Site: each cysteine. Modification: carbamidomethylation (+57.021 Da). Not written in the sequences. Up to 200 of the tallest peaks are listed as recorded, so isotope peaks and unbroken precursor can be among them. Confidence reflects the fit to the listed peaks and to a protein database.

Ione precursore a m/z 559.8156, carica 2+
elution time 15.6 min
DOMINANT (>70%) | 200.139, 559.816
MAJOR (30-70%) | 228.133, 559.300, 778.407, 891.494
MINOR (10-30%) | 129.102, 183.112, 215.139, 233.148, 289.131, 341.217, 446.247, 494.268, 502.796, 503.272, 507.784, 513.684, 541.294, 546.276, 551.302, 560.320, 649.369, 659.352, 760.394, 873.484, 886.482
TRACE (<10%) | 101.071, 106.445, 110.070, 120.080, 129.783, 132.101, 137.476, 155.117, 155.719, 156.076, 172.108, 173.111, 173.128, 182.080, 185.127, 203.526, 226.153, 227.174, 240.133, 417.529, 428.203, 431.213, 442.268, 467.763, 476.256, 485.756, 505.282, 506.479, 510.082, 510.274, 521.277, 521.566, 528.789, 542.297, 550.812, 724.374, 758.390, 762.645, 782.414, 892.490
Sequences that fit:
* NLLEKCKTL [firm]
Theoretical neutral mass: 1117.6165 Da
Precursor mass error: +0.1 ppm
Taxon: Homo sapiens
Order taken from the database: none
Peak annotations: 132.101 y1, 200.139 a2, 215.139 y2-18, 227.174 LL internal, 228.133 b2, 233.148 y2, 289.131 KC internal, 341.217 b3, 446.247 y7^2, 485.756 b8-17^2, 494.268 b8^2, 502.796 y8^2, 503.272 y4-18, 521.277 y4, 550.812 parent-18^2, 551.302 parent-17^2, 559.816 parent^2, 560.320 parent^2+i, 649.369 y5, 758.390 b6, 760.394 y6-18, 778.407 y6, 873.484 y7-18, 886.482 b7, 891.494 y7, 892.490 y7+i

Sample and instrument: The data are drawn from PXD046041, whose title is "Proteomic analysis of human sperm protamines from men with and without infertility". Taxonomy: Homo sapiens. Conditions of this sample: material: sperm; extract: acid-extracted protamines, gel bands of protamine 1 and 2. The proteins had been digested by chymotrypsin. Mass spectrometer used: Orbitrap Fusion Lumos.